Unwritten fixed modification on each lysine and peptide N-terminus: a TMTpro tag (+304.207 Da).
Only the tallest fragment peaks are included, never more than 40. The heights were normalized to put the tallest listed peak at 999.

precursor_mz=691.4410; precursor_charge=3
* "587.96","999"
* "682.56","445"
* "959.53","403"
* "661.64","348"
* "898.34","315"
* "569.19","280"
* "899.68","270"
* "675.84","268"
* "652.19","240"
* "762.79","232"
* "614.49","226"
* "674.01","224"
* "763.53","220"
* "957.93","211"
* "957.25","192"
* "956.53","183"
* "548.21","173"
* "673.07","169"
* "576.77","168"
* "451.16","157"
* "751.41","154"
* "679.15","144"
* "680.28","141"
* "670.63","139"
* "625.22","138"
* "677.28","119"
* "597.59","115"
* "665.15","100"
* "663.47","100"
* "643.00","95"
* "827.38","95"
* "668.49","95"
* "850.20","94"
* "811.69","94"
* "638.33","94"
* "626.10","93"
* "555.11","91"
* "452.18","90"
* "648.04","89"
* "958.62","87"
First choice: SVFIFPPKPK [good, 95%]
Modified residues: only the fixed ones; Formula: C83[13C]21H165N15[15N]6O21; Matched intensity: 33%; Residues the ladder does not order: S1-F3, P6-K8
Marked peaks: 451.16 (y1), 548.21 (y2), 587.96 (y5^2), 638.33 (b3), 661.64 (y6^2), 751.41 (b4), 762.79 (b8^2), 811.69 (b9^2), 898.34 (b5)

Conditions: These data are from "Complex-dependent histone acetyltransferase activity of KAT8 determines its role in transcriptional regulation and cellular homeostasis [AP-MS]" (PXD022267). Material from Homo sapiens was analysed. Recorded for this sample: strain: THP-1; material: cells, anti-FLAG immunoprecipitate; treatment: anti-FLAG pull-down; mixed bait: parental, FLAG-KANSL2, FLAG-KANSL3, FLAG-KAT8. The proteins were cleaved with trypsin. Instrument: Orbitrap Fusion Lumos; fragmentation: CID. Fragment masses are of low resolution, good to about 0.5 m/z.